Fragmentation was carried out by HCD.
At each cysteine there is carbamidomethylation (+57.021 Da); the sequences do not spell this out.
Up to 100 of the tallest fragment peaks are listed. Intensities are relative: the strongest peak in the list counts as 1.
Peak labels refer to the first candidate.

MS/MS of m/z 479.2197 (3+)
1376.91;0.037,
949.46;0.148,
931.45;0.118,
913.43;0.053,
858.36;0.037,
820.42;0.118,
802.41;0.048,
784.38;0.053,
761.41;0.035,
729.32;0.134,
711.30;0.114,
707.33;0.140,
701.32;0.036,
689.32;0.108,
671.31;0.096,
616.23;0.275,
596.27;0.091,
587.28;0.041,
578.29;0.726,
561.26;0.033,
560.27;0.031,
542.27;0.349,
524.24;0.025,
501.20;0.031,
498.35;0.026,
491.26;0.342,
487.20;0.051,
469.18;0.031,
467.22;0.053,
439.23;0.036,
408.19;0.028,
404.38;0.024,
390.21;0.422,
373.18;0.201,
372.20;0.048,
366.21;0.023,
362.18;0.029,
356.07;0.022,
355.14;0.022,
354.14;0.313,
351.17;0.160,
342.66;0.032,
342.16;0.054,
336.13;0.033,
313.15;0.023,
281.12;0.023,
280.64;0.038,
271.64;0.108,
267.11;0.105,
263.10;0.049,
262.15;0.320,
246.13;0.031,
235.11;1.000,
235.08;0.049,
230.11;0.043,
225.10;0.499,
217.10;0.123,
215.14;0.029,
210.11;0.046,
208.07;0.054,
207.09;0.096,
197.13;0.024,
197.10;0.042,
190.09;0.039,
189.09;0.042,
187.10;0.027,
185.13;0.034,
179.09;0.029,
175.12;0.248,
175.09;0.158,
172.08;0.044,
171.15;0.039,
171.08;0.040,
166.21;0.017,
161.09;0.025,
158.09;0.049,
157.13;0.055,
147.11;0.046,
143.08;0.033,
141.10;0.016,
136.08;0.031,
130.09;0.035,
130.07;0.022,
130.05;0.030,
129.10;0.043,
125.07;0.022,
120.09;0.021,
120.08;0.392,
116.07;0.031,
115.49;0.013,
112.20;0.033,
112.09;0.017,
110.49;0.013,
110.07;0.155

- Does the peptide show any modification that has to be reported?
  No.

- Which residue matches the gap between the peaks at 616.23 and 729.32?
  A residue mass of 113.08, that of leucine or isoleucine (L/I), matches the observed gap of 113.09.

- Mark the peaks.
  175.12 y1+
262.15 y2+
390.21 y3+
491.26 y4+
246.13 y4++
578.29 y5+
707.33 y6+
820.42 y7+
949.46 y8+
587.28 y10++
263.10 b2+
487.20 b4+
616.23 b5+
729.32 b6+
858.36 b7+
158.09 y1-NH3+
372.20 y3-H2O+
373.18 y3-NH3+
187.10 y3-NH3++
560.27 y5-H2O+
561.26 y5-NH3+
280.64 y5-H2O++
689.32 y6-H2O+
802.41 y7-H2O+
931.45 y8-H2O+
469.18 b4-H2O+
711.30 b6-H2O+
235.11 a2+
161.09 internal ST-CO
171.08 internal ST-H2O
189.09 internal ST
197.10 internal SH-CO
225.10 internal SH
230.11 internal TQ
267.11 internal HE
336.13 internal SHE-H2O
354.14 internal SHE
467.22 internal SHEL
110.07 imm. H
112.09 imm. R-NH3
120.08 imm. F

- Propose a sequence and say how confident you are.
  DFSHELESTQSR (99%)

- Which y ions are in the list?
  y1, y2, y3, y4, y5, y6, y7, y8 and y10.

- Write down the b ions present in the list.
  b2, b4, b5, b6 and b7.

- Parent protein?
  Syntaxin-6 (STX6, O43752), residues 203 to 214.

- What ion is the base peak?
  m/z: 235.11 | Ion: a2+ | Description: the first 2 residues (DF), charge 1+, minus CO